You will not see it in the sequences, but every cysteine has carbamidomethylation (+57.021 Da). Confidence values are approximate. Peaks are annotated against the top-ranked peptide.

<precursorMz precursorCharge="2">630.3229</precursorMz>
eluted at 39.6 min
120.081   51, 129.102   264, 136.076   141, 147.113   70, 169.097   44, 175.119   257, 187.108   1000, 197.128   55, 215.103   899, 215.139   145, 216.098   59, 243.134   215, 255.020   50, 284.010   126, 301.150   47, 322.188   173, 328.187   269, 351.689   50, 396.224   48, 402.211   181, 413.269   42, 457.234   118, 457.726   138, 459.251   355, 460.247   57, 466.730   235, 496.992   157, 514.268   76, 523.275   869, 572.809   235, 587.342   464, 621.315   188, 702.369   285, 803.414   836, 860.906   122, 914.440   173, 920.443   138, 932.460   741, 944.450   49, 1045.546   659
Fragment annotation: y1 +R = 175.119; y2 +F = 322.188; y3 +H = 459.251; y4 +K = 587.342; y5 +D = 702.369; y5 2+ = 351.689; y6 +T = 803.414; y6 2+ = 402.211; y7 +E = 932.460; y7 2+ = 466.730; y8 +L = 1045.546; y8 2+ = 523.275; y9 2+ +V = 572.809; b2 +DV = 215.103; b3 +L = 328.187; b4 +E = 457.234; y7-H2O = 914.440; y7-H2O 2+ = 457.726; y8-H2O 2+ = 514.268; b8-H2O = 920.443; a2 = 187.108; p-H2O 2+ = 621.315; internal LE-CO = 215.139; internal LE = 243.134; imm. F = 120.081
Proposed peptides:
  DVLETDKHFR (confidence 99%)
Modifications: none | Elemental formula: C55H86N16O18 | Mass error: +0.5 ppm | Intensity explained: 87% | Bond coverage: 9 of 9 | Taxon: Homo sapiens | Neutral mass: 1258.631 Da | Order not fixed by the main ion series: none

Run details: Origin (species): Homo sapiens. Tandem mass spectra were obtained by HCD.